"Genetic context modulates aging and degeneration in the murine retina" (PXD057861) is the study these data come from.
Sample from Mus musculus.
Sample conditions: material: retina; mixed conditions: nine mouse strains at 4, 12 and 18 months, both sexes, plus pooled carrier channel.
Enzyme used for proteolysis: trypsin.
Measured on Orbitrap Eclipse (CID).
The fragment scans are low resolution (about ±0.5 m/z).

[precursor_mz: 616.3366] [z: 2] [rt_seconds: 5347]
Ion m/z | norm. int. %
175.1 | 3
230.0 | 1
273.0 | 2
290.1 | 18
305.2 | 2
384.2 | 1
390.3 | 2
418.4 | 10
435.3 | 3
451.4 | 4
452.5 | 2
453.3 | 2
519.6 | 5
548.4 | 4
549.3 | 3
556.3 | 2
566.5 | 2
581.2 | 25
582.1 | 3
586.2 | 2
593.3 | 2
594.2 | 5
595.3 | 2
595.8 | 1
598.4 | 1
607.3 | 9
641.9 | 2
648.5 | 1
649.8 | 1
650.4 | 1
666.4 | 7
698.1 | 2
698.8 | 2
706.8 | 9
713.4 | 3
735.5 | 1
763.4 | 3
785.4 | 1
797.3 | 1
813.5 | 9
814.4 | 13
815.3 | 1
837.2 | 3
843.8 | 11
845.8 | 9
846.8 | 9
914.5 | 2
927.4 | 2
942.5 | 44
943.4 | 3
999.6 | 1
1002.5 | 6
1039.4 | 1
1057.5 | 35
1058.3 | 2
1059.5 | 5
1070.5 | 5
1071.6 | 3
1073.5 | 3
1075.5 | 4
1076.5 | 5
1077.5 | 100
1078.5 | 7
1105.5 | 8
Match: (+304.21)-ITFFEDR
Conf.: 0.99
Close rivals: -
Modifications: a TMTpro tag on the N-terminus
Monoisotopic mass: 1230.6569 Da
Share of listed intensity explained: 37%
Backbone bonds with an ion: 6 of 6
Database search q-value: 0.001
Precursor neutral mass: 1230.659 Da
Order not shown by the fragments: none
Assignments: b5 at 942.5; b6 at 1057.5; y2 at 290.1; y6 at 814.4; b1 at 418.4; b4 at 813.5; parent-H2O^2 at 607.3; b3 at 666.4; y4-H2O at 548.4; y1 at 175.1; b5 13C at 943.4; y5 at 713.4; b6 13C at 1058.3; a1 at 390.3; y6 13C at 815.3